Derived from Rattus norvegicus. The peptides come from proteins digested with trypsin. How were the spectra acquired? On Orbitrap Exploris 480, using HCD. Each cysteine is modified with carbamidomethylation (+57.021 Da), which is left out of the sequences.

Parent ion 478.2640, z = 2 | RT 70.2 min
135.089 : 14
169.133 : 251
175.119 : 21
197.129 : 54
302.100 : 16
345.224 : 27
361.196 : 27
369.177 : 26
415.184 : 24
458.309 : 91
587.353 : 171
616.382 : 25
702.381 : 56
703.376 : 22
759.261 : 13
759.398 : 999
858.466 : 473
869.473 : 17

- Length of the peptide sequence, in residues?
  Residues: 9.

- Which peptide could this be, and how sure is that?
  * PVGDELLGR - secure

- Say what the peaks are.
  a(2)	169.133
y(1)	175.119
b(2)	197.129
int. GDE	302.100
y(3)	345.224
b(4)	369.177
int. GDEL	415.184
y(4)	458.309
y(5)	587.353
y(6)	702.381
y(7)	759.398
y(8)	858.466